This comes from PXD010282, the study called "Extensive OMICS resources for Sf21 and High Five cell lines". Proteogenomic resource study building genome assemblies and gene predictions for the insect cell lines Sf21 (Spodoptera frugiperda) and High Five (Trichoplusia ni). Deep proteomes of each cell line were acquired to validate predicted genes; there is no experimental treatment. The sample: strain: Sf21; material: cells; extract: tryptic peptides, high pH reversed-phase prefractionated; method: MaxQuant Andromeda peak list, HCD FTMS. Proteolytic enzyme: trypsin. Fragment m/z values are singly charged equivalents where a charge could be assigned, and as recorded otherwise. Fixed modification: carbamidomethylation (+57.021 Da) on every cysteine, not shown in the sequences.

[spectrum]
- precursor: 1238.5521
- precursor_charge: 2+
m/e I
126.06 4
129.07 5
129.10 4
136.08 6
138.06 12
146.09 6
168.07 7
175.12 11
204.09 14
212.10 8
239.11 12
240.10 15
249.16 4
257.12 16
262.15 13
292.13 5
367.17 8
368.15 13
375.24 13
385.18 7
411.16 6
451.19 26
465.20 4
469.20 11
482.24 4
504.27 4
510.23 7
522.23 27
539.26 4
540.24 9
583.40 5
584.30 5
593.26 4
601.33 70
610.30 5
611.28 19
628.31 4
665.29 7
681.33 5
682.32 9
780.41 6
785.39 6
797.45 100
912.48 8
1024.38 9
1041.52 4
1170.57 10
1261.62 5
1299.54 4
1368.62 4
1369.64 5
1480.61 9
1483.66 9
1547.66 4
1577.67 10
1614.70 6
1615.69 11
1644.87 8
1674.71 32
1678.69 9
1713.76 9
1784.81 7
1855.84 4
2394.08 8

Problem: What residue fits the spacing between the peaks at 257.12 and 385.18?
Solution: The distance between the peaks is 128.06, which fits the residue mass of glutamine (Q), 128.06.

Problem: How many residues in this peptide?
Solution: Residues: 22.

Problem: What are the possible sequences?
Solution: QQQTAAAVMDM[Oxidation]DEEDPVPEISR
Est. probability: 95%
Could also be: QQQTAAAVM[Oxidation]DMDEEDPVPEISR, 5%
Too few site-determining ions to place the modification firmly.

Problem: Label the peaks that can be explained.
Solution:
175.12 y1
239.11 b2-H2O
240.10 b2-NH3
257.12 b2
262.15 y2
367.17 b3-H2O
368.15 b3-NH3
375.24 y3
385.18 b3
469.20 b4-NH3
504.27 y4
539.26 b5-H2O
540.24 b5-NH3
584.30 y5-NH3
601.33 y5
610.30 b6-H2O
611.28 b6-NH3
628.31 b6
681.33 b7-H2O
682.32 b7-NH3
797.45 y7
912.48 y8
1041.52 y9
1170.57 y10
1483.66 y13-CH4SO
1547.66 y13
1614.70 y14-CH4SO
1678.69 y14
1713.76 y15-CH4SO
1784.81 y16-CH4SO
1855.84 y17-CH4SO

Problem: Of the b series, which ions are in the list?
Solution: b2, b3 and b6.

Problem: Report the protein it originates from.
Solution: vesicle-fusing ATPase (LOC118265900, A0A2H1V392, Spodoptera frugiperda), residues 713 to 734; it is shared, with other genes numbering 1.

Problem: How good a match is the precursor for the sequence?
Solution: Error in ppm: +0.1 (calculated m/z 1238.5520).

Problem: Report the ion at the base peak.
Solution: m/z 797.45, ion y7, the last 7 residues (PVPEISR), charge 1+.